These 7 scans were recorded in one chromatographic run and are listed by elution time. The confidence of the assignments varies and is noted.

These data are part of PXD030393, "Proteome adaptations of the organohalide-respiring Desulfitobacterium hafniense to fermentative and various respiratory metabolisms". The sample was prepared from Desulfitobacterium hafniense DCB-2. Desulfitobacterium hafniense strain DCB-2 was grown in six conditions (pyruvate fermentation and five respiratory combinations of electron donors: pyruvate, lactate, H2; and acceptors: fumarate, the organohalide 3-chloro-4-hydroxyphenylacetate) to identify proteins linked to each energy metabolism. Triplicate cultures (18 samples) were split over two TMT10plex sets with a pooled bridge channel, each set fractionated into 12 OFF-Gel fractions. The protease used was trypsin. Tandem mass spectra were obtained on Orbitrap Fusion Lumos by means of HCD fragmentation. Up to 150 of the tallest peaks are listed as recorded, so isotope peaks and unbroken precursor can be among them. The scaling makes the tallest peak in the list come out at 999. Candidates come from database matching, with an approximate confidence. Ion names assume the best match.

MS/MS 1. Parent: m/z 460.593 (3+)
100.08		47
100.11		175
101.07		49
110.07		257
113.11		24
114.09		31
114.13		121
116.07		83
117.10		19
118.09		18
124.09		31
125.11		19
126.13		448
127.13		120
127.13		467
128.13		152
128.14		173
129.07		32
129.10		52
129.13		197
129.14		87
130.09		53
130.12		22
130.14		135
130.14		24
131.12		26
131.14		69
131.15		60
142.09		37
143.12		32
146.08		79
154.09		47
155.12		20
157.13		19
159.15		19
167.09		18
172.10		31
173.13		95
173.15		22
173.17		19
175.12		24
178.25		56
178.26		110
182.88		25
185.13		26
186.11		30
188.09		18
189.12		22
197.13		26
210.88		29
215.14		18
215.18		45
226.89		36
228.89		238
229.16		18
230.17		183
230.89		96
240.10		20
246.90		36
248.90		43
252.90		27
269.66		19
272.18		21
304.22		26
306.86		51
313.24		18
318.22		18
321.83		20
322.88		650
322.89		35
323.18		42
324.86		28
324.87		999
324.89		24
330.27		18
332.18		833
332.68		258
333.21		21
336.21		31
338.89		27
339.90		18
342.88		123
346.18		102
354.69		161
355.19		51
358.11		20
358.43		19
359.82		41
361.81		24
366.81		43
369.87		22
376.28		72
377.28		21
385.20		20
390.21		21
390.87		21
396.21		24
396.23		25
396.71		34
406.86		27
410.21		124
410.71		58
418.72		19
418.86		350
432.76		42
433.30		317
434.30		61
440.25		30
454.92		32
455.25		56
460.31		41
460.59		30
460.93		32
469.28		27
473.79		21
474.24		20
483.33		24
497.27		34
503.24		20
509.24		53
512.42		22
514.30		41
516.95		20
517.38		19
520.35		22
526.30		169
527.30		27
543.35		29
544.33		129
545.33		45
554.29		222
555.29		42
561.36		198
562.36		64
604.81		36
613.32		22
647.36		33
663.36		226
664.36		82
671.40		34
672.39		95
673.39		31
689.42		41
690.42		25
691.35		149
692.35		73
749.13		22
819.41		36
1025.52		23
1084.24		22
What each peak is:
376.28,y1
433.30,y2
561.36,y3
689.42,y4
440.25,b2
497.27,b3
554.29,b4
691.35,b5
346.18,b5^2+
819.41,b6
410.21,b6^2+
474.24,b7^2+
543.35,y3-18
544.33,y3-17
671.40,y4-18
672.39,y4-17
469.28,a3
526.30,a4
663.36,a5
454.92,p-17^3+
460.59,p^3+
101.07,imm(Q)
110.07,imm(H)
230.17,intact tag
126.13,reporter ion
127.13,reporter ion
127.13,reporter ion
128.13,reporter ion
128.14,reporter ion
129.13,reporter ion
129.14,reporter ion
130.14,reporter ion
130.14,reporter ion
131.14,reporter ion
131.15,reporter ion
377.28,y1 M+1
410.71,b6^2+ M+1
434.30,y2 M+1
460.93,p^3+ M+1
527.30,a4 M+1
545.33,y3-17 M+1
555.29,b4 M+1
562.36,y3 M+1
664.36,a5 M+1
673.39,y4-17 M+1
690.42,y4 M+1
692.35,b5 M+1
Proposed peptides: {"[+229.1629]-GH[+15.9949]GGHQQGK[+229.1629]": "moderate, 75%"}
Precursor neutral mass: 1378.757 Da

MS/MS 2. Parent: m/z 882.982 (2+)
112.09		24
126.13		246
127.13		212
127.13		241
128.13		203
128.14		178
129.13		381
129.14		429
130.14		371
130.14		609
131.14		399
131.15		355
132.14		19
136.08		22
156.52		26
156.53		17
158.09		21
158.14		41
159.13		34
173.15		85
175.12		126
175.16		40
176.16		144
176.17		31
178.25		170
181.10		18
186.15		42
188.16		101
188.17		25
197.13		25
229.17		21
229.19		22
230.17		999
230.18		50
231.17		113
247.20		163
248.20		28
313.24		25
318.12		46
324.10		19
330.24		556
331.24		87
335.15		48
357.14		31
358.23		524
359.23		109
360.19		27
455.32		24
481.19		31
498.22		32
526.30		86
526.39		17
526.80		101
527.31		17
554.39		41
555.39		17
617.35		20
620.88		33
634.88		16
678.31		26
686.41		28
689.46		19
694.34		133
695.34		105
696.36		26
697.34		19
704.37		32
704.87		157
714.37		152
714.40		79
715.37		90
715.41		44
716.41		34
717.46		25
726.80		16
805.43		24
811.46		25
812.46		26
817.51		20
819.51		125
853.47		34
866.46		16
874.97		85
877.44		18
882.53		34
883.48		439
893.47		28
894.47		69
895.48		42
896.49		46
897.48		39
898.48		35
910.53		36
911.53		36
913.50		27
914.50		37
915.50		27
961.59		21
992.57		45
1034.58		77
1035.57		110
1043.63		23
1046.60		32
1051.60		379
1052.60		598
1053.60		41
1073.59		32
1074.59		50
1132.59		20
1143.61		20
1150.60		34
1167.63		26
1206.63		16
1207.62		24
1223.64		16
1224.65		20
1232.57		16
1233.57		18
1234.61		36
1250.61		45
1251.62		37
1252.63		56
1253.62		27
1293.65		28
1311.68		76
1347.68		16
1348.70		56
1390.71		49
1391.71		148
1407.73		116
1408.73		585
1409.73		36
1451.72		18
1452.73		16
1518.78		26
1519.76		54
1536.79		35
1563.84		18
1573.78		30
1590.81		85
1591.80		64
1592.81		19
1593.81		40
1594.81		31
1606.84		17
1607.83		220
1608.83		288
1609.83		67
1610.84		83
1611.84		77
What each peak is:
175.12,y1
335.15,y2
498.22,y3
694.34,y5
1051.60,y6
526.30,y6^2+
1223.64,y8
1407.73,y10
704.37,y10^2+
358.23,b1
714.37,b5
158.09,y1-17
318.12,y2-17
481.19,y3-17
1034.58,y6-17
1293.65,y9-17
1390.71,y10-17
696.36,b5-18
697.34,b5-17
330.24,a1
357.14,internal PSGD
360.19,internal PVY
554.39,internal K[+229.1629]PV
617.35,internal SGDK[+229.1629]
714.40,internal PSGDK[+229.1629]
717.46,internal K[+229.1629]PVY
811.46,internal PSGDK[+229.1629]P
112.09,imm(R-17)
136.08,imm(Y)
230.17,intact tag
126.13,reporter ion
127.13,reporter ion
127.13,reporter ion
128.13,reporter ion
128.14,reporter ion
129.13,reporter ion
129.14,reporter ion
130.14,reporter ion
130.14,reporter ion
131.14,reporter ion
131.15,reporter ion
132.14,reporter ion M+1
231.17,intact tag M+1
331.24,a1 M+1
359.23,b1 M+1
526.80,y6^2+ M+1
527.31,y6^2+ M+2
555.39,internal K[+229.1629]PV M+1
695.34,y5 M+1
715.37,b5 M+1
715.41,internal PSGDK[+229.1629] M+1
716.41,internal PSGDK[+229.1629] M+2
812.46,internal PSGDK[+229.1629]P M+1
1224.65,y8 M+1
Proposed peptides: {"[+229.1629]-QPSGDK[+229.1629]PVYC[+57.0215]R": "very strong, 99%"}
Theoretical neutral mass: 1763.9394 Da
Intensity explained: 57%
Precursor neutral mass: 1763.949 Da
Peptide ends: one end was not made by the enzyme

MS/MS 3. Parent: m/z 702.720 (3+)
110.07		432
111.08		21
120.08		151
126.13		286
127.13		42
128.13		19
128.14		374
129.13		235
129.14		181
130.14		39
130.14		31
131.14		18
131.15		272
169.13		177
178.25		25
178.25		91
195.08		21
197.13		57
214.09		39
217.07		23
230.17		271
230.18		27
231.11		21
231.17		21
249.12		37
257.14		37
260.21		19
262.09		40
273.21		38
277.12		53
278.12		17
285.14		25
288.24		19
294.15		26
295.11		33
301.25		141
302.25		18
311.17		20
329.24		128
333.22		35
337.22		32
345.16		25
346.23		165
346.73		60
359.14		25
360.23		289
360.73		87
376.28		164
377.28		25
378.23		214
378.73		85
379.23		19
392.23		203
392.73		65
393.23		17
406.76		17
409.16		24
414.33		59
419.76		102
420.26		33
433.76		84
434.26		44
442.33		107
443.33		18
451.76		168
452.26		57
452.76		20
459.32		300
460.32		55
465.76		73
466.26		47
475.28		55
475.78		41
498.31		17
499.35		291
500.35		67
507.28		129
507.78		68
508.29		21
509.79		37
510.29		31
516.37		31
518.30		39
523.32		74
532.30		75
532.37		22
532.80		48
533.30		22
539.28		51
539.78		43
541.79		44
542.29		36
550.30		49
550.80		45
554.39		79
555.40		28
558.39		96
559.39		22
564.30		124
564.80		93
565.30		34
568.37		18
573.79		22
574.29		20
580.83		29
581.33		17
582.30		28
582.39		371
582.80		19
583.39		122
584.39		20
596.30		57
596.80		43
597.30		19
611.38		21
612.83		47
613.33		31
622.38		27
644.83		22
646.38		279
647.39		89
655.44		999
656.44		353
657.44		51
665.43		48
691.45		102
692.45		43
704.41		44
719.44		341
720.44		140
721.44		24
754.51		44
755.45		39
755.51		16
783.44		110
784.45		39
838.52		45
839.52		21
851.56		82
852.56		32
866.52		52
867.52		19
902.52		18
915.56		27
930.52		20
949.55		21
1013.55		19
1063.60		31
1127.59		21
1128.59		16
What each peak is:
376.28,y1
523.32,y2
622.38,y3
719.44,y4
360.23,y4^2+
915.56,y6
329.24,b1
442.33,b2
499.35,b3
539.28,b7^2+
596.30,b8^2+
644.83,b9^2+
459.32,y2-64
558.39,y3-64
655.44,y4-64
754.51,y5-64
851.56,y6-64
301.25,a1
414.33,a2
311.17,internal NPV
110.07,imm(H)
120.08,imm(F)
230.17,intact tag
126.13,reporter ion
127.13,reporter ion
128.13,reporter ion
128.14,reporter ion
129.13,reporter ion
129.14,reporter ion
130.14,reporter ion
130.14,reporter ion
131.14,reporter ion
131.15,reporter ion
111.08,imm(H) M+1
231.17,intact tag M+1
302.25,a1 M+1
360.73,y4^2+ M+1
377.28,y1 M+1
443.33,b2 M+1
460.32,y2-64 M+1
500.35,b3 M+1
539.78,b7^2+ M+1
559.39,y3-64 M+1
596.80,b8^2+ M+1
597.30,b8^2+ M+2
656.44,y4-64 M+1
657.44,y4-64 M+2
720.44,y4 M+1
721.44,y4 M+2
755.51,y5-64 M+1
852.56,y6-64 M+1
Proposed peptides: {"[+229.1629]-VIGMHFM[+31.9898]NPVPVM[+15.9949]K[+229.1629]": "weak, 60%", "[+229.1629]-VIGM[+31.9898]HFMNPVPVM[+15.9949]K[+229.1629]": "very weak, 25%"}
Precursor neutral mass: 2105.138 Da

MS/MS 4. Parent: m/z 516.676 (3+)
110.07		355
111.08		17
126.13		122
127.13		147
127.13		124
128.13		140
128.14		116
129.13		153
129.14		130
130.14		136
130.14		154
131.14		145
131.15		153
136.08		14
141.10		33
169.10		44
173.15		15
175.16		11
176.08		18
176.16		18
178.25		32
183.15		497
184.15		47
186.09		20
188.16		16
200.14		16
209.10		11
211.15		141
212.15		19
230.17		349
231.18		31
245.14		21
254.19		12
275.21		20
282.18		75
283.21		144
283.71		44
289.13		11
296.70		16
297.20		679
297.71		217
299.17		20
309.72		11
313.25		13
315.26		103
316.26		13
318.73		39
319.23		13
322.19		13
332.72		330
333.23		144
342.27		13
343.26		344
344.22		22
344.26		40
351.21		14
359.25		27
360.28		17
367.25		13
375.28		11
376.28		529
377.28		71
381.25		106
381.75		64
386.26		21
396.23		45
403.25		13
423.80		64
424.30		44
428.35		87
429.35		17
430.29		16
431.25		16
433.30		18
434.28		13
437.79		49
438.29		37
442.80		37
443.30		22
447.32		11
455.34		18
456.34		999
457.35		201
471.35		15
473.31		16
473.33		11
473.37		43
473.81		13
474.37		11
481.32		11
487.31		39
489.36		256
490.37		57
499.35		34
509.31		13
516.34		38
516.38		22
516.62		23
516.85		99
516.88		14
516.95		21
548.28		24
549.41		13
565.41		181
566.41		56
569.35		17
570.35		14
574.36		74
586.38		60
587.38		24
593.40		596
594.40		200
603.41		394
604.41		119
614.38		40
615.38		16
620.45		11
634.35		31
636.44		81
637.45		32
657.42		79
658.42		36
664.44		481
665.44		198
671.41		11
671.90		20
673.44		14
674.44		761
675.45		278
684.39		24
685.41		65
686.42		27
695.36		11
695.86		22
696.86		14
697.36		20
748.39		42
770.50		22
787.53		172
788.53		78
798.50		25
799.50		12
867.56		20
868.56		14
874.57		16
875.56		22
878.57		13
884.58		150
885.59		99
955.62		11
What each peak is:
376.28,y1
489.36,y2
603.41,y3
674.44,y4
787.53,y5
884.58,y6
442.80,y6^2+
955.62,y7
343.26,b1
456.34,b2
593.40,b3
297.20,b3^2+
664.44,b4
332.72,b4^2+
381.25,b5^2+
437.79,b6^2+
473.31,b7^2+
359.25,y1-17
471.35,y2-18
586.38,y3-17
657.42,y4-17
770.50,y5-17
867.56,y6-17
434.28,y6-17^2+
315.26,a1
428.35,a2
565.41,a3
636.44,a4
141.10,internal AP-28
169.10,internal AP
183.15,internal PI-28
186.09,internal AN
209.10,internal HA
211.15,internal PI
282.18,internal API
299.17,internal IAN
322.19,internal LHA
396.23,internal PIAN
509.31,internal PIANL
110.07,imm(H)
230.17,intact tag
126.13,reporter ion
127.13,reporter ion
127.13,reporter ion
128.13,reporter ion
128.14,reporter ion
129.13,reporter ion
129.14,reporter ion
130.14,reporter ion
130.14,reporter ion
131.14,reporter ion
131.15,reporter ion
111.08,imm(H) M+1
184.15,internal PI-28 M+1
212.15,internal PI M+1
231.18,intact tag M+1
297.71,b3^2+ M+1
316.26,a1 M+1
333.23,b4^2+ M+1
344.26,b1 M+1
377.28,y1 M+1
381.75,b5^2+ M+1
429.35,a2 M+1
438.29,b6^2+ M+1
443.30,y6^2+ M+1
457.35,b2 M+1
473.81,b7^2+ M+1
490.37,y2 M+1
566.41,a3 M+1
587.38,y3-17 M+1
594.40,b3 M+1
604.41,y3 M+1
637.45,a4 M+1
658.42,y4-17 M+1
665.44,b4 M+1
675.45,y4 M+1
788.53,y5 M+1
868.56,y6-17 M+1
885.59,y6 M+1
Proposed peptides: {"[+229.1629]-LLHAPIANLK[+229.1629]": "very strong, 99%"}
Theoretical neutral mass: 1546.9965 Da
Intensity explained: 87%
Precursor neutral mass: 1547.006 Da
Peptide ends: one end was not made by the enzyme

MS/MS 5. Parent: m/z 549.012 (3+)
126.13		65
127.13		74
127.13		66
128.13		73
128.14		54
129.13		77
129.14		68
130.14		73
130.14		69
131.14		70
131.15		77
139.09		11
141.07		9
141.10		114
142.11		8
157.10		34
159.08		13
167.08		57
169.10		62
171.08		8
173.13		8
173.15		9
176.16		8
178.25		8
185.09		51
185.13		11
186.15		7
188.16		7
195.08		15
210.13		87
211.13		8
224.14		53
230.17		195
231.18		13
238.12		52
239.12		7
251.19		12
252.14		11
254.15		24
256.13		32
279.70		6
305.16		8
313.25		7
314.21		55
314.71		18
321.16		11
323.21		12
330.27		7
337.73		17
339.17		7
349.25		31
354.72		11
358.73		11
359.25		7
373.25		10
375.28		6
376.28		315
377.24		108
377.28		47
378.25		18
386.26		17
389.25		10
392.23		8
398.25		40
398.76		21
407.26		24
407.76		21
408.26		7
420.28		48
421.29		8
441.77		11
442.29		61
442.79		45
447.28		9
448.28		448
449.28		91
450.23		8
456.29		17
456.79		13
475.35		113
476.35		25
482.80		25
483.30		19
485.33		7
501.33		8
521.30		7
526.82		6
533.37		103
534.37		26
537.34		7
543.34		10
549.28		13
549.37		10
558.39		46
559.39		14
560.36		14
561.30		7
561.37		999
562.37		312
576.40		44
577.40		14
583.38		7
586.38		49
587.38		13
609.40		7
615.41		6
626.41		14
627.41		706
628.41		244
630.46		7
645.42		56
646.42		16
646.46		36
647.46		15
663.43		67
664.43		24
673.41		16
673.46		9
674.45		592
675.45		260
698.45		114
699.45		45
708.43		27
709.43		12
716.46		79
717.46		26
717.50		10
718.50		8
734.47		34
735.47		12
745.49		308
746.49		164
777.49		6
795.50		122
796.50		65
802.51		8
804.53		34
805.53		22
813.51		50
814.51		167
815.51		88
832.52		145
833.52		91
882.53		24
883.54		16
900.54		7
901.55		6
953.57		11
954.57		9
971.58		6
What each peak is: none made
Proposed peptides: unassigned
Precursor neutral mass: 1644.014 Da

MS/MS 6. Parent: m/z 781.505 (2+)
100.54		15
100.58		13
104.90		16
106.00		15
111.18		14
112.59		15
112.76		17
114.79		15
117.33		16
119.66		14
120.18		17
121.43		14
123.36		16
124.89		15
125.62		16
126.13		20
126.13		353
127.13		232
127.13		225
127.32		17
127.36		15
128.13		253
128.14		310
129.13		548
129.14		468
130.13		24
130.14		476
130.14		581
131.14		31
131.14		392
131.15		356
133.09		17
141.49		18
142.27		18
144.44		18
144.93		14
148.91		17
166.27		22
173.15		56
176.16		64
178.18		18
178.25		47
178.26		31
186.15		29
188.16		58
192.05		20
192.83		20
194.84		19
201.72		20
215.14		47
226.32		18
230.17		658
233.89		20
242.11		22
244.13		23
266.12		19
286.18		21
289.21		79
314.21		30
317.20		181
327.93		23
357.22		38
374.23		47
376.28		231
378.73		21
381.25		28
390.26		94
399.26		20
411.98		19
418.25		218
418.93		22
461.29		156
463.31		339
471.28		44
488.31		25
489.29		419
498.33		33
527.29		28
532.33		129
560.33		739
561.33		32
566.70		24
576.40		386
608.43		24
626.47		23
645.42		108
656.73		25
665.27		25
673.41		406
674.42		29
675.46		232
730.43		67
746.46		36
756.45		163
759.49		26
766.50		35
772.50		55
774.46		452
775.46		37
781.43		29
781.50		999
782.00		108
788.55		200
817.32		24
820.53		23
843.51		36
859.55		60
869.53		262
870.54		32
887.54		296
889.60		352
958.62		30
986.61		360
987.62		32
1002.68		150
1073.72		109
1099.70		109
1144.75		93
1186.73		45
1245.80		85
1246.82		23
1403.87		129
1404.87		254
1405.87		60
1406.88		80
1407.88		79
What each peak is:
376.28,y1
463.31,y2
576.40,y3
675.46,y4
788.55,y5
889.60,y6
1002.68,y7
1073.72,y8
1144.75,y9
1245.80,y10
317.20,b1
418.25,b2
489.29,b3
560.33,b4
673.41,b5
774.46,b6
887.54,b7
986.61,b8
1099.70,b9
1186.73,b10
471.28,b3-18
756.45,b6-18
869.53,b7-18
289.21,a1
390.26,a2
461.29,a3
532.33,a4
645.42,a5
746.46,a6
859.55,a7
958.62,a8
772.50,p-18^2+
781.50,p^2+
215.14,internal IT
244.13,internal TAA
286.18,internal AIT
314.21,internal TLV
357.22,internal TAAI
399.26,internal AITL
230.17,intact tag
126.13,reporter ion
126.13,reporter ion
127.13,reporter ion
127.13,reporter ion
128.13,reporter ion
128.14,reporter ion
129.13,reporter ion
129.14,reporter ion
130.13,reporter ion
130.14,reporter ion
130.14,reporter ion
131.14,reporter ion
131.14,reporter ion
131.15,reporter ion
561.33,b4 M+1
674.42,b5 M+1
775.46,b6 M+1
782.00,p^2+ M+1
870.54,b7-18 M+1
987.62,b8 M+1
1246.82,y10 M+1
Proposed peptides: {"[+229.1629]-STAAITLVLSK[+229.1629]": "very strong, 99%"}
Theoretical neutral mass: 1560.9856 Da
Intensity explained: 86%
Precursor neutral mass: 1560.995 Da
Peptide ends: one end was not made by the enzyme

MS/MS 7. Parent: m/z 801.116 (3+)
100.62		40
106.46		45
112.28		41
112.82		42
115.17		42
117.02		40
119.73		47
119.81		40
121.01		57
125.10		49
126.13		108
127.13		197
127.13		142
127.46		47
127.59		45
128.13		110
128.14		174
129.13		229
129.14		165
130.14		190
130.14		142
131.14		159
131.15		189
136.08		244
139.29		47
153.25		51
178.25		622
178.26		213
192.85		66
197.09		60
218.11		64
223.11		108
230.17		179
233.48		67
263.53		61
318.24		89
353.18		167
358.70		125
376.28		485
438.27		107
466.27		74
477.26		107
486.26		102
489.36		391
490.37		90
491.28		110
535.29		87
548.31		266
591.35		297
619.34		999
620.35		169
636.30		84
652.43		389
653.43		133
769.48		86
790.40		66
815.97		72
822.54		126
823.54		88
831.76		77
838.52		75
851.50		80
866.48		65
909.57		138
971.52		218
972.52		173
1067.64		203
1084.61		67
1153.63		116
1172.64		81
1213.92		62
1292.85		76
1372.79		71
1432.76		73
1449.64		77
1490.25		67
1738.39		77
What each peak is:
376.28,y1
489.36,y2
652.43,y3
822.54,y5
909.57,y6
1067.64,y8
491.28,b2
548.31,b3
619.34,b4
971.52,b8
1084.61,b9
1153.63,b10-18
591.35,a4
353.18,internal PPTG
466.27,internal PPTGI
136.08,imm(Y)
230.17,intact tag
126.13,reporter ion
127.13,reporter ion
127.13,reporter ion
128.13,reporter ion
128.14,reporter ion
129.13,reporter ion
129.14,reporter ion
130.14,reporter ion
130.14,reporter ion
131.14,reporter ion
131.15,reporter ion
490.37,y2 M+1
620.35,b4 M+1
653.43,y3 M+1
823.54,y5 M+1
972.52,b8 M+1
Proposed peptides: {"[+229.1629]-AW[+3.9949]GAPPTGISYGTSGLYLK[+229.1629]": "strong, 90%"}
Theoretical neutral mass: 2400.3095 Da
Intensity explained: 65%
Precursor neutral mass: 2400.326 Da